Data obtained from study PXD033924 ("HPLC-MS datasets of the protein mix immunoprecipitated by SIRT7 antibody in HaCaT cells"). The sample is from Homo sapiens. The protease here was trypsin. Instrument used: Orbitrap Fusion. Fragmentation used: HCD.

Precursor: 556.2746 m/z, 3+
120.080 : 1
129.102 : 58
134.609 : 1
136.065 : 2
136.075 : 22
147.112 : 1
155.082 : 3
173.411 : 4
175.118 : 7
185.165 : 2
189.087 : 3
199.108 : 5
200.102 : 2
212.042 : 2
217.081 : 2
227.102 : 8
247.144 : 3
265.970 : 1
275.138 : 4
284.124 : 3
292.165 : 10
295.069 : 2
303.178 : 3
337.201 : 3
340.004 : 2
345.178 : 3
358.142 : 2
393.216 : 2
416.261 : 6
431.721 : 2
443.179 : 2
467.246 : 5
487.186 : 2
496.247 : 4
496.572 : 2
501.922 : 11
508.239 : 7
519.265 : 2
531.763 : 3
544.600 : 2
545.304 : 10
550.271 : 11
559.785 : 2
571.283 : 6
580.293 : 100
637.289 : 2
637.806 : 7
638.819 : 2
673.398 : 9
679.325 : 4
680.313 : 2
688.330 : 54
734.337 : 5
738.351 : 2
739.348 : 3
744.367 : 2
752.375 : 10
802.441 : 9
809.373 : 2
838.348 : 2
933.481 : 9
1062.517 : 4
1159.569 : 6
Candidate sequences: {"YKTDPEMEKELQR": "99%"}
Precursor error: -0.7 ppm
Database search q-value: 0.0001
Protein's organism: Homo sapiens
Assignments:
120.080 : 1 <n/a>
129.102 : 58 <n/a>
134.609 : 1 <n/a>
136.065 : 2 <n/a>
136.075 : 22 <imm Y>
147.112 : 1 <n/a>
155.082 : 3 <n/a>
173.411 : 4 <n/a>
175.118 : 7 <y1>
185.165 : 2 <n/a>
189.087 : 3 <int(TD-CO)>
199.108 : 5 <int(PE-CO)>
200.102 : 2 <n/a>
212.042 : 2 <n/a>
217.081 : 2 <int(TD)>
227.102 : 8 <int(PE)>
247.144 : 3 <n/a>
265.970 : 1 <n/a>
275.138 : 4 <b2-NH3>
284.124 : 3 <n/a>
292.165 : 10 <b2>
295.069 : 2 <n/a>
303.178 : 3 <y2>
337.201 : 3 <y5^2+>
340.004 : 2 <n/a>
345.178 : 3 <int(KTD)>
358.142 : 2 <int(PEM)>
393.216 : 2 <b3>
416.261 : 6 <y3>
431.721 : 2 <n/a>
443.179 : 2 <int(TDPE)>
467.246 : 5 <y7^2+>
487.186 : 2 <int(PEME)>
496.247 : 4 <n/a>
496.572 : 2 <n/a>
501.922 : 11 <y12^3+>
508.239 : 7 <b4>
519.265 : 2 <n/a>
531.763 : 3 <y8^2+>
544.600 : 2 <n/a>
545.304 : 10 <y4>
550.271 : 11 <p-H2O^3+>
559.785 : 2 <n/a>
571.283 : 6 <y9-H2O^2+>
580.293 : 100 <y9^2+>
637.289 : 2 <n/a>
637.806 : 7 <y10^2+>
638.819 : 2 <n/a>
673.398 : 9 <y5>
679.325 : 4 <y11-H2O^2+>
680.313 : 2 <n/a>
688.330 : 54 <y11^2+>
734.337 : 5 <b6>
738.351 : 2 <n/a>
739.348 : 3 <n/a>
744.367 : 2 <n/a>
752.375 : 10 <y12^2+>
802.441 : 9 <y6>
809.373 : 2 <n/a>
838.348 : 2 <n/a>
933.481 : 9 <y7>
1062.517 : 4 <y8>
1159.569 : 6 <y9>